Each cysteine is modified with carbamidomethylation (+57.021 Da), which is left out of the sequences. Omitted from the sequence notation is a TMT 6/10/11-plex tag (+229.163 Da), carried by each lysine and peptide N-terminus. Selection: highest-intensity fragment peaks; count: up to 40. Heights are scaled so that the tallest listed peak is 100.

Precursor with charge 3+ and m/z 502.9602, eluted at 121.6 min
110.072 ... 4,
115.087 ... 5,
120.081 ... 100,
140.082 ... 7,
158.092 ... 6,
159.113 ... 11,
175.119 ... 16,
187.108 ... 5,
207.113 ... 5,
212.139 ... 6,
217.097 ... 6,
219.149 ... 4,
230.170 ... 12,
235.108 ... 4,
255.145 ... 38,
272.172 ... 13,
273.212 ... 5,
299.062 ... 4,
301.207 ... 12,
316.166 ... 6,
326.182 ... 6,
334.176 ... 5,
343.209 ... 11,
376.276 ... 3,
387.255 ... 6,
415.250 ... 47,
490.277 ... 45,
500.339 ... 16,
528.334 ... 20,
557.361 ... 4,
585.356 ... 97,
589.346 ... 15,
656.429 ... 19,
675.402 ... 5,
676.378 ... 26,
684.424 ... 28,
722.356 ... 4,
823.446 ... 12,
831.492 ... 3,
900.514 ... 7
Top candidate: ANLGVFSVFAPR
Assignment confidence: near certain
PTMs: only the fixed ones
Precursor error: +2.0 ppm
Cleavages seen: 11 of 11
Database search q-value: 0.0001
Source protein: Structural maintenance of chromosomes flexible hinge domain-containing protein 1 (SMCHD1, A6NHR9)
Protein positions: 1325-1336
Protein's organism: Homo sapiens
Neutral mass: 1505.859 Da
Order not shown by the fragments: none
Fragment ions: y1 at 175.119 | y2 at 272.172 | y3 at 343.209 | y4 at 490.277 | y5 at 589.346 | y6 at 676.378 | y7 at 823.446 | b1 at 301.207 | b2 at 415.250 | b3 at 528.334 | b4 at 585.356 | b5 at 684.424 | b6 at 831.492 | y1-NH3 at 158.092 | y2-NH3 at 255.145 | y3-NH3 at 326.182 | b7-H2O at 900.514 | a1 at 273.212 | a2 at 387.255 | a3 at 500.339 | a4 at 557.361 | a5 at 656.429 | internal-SV-CO at 159.113 | internal-SV at 187.108 | internal-FS-CO at 207.113 | internal-FS-H2O at 217.097 | internal-FS at 235.108 | internal-FAP at 316.166 | internal-VFS at 334.176 | F immonium at 120.081 | intact tag at 230.170

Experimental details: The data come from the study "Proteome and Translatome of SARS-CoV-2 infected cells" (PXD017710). organism=Homo sapiens. Recorded for this sample: run type: fraction series; material: cells; fraction: 8. Enzymatic digestion was performed using trypsin. Fragmentation was carried out by HCD, with Q Exactive HF as the instrument.